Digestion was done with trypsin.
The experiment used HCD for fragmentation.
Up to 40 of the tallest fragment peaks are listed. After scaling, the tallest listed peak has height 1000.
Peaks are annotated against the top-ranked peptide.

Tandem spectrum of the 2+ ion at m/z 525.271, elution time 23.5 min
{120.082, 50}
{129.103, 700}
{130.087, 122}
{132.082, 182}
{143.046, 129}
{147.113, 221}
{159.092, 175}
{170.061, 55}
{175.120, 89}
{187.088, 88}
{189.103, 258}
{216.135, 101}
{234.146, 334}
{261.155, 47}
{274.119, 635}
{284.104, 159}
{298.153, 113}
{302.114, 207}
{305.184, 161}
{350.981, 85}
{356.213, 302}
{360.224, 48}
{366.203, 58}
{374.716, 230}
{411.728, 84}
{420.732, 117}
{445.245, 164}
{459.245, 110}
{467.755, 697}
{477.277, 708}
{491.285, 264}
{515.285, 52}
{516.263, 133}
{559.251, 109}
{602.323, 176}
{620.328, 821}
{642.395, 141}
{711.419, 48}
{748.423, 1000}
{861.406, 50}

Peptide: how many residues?
The peptide has 9 residues.

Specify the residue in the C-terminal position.
K, that is, lysine.

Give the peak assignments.
- y1, 147.113
- y2, 234.146
- y3, 305.184
- y5, 491.285
- y6, 620.328
- y7, 748.423
- y7^2, 374.716
- y8^2, 467.755
- b2, 302.114
- b4, 559.251
- y1-H2O, 129.103
- y1-NH3, 130.087
- y2-H2O, 216.135
- y6-H2O, 602.323
- y7-NH3^2, 366.203
- y8-NH3^2, 459.245
- b2-H2O, 284.104
- a2, 274.119
- p-H2O^2, 516.263
- W immonium, 159.092

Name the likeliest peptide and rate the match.
DWKESVASK (0.99)

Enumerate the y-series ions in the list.
y1, y2, y3, y5, y6, y7 and y8.

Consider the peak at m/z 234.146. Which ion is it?
The peak at m/z 234.146 is assigned to y2, which represents the last 2 residues (SK), charge 1+.

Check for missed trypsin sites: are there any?
1, namely after K3.

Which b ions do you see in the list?
b2 and b4.